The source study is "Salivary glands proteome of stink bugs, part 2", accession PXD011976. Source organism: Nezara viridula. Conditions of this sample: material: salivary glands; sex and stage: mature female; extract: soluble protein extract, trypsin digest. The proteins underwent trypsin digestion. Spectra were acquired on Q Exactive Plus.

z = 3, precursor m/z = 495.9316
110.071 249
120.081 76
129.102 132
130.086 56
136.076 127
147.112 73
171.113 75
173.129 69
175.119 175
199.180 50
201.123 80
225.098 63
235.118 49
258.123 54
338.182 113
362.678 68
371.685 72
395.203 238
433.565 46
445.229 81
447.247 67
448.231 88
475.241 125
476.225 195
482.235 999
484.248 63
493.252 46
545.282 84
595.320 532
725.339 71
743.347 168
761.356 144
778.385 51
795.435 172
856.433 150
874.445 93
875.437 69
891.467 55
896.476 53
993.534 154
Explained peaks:
  175.12 y(1) +R
  338.18 y(2) +Y
  395.20 y(3) +G
  482.24 y(4) +S
  595.32 y(5) +I
  795.44 y(7) +SI
  896.48 y(8) +T
  993.53 y(9) +P
  493.25 b(4)
  778.39 b(7) +PTS
  891.47 b(8) +I
  225.10 b(2)-18
  475.24 b(4)-18
  476.23 b(4)-17
  761.36 b(7)-17
  874.45 b(8)-17
  173.13 internal-SI-28
  201.12 internal-SI
  235.12 internal-HP
  110.07 imm H
  136.08 imm Y
Likeliest peptide: QNIHPTSIISGYR, probability 0.99
Bonds covered: 9 of 12; Protein's organism: Nezara viridula; Measured neutral mass: 1484.773 Da; Order not fixed by the main ion series: Q1-H4